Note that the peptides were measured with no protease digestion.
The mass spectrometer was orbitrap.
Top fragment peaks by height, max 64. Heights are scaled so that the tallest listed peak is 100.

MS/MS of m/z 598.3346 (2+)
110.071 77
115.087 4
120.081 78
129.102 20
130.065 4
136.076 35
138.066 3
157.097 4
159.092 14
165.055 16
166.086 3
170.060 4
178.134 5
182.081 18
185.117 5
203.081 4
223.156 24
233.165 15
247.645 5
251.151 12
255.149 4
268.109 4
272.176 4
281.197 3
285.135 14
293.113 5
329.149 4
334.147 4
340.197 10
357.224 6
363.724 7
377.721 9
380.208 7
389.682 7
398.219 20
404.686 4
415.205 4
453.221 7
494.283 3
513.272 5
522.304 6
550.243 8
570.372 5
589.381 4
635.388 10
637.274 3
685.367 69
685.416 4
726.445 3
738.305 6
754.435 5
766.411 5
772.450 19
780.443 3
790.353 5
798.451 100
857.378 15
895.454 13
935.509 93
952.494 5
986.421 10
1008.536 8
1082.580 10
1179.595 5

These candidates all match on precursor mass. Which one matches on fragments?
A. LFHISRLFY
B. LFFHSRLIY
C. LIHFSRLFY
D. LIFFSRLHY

Answer: A

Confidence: confident, 99%
Ion assignments: [(110.07, "immonium H"), (120.08, "immonium F"), (136.08, "immonium Y"), (182.08, "y1"), (223.16, "int(HI-CO)"), (233.17, "a2"), (251.15, "int(HI)"), (285.14, "int(FH)"), (329.15, "y2"), (357.22, "int(ISR)"), (377.72, "b6^2"), (380.21, "b3-H2O"), (398.22, "b3"), (494.28, "int(HISR)"), (685.37, "y5"), (726.45, "a6"), (754.44, "b6"), (780.44, "y6-H2O"), (798.45, "y6"), (935.51, "y7"), (1082.58, "y8")]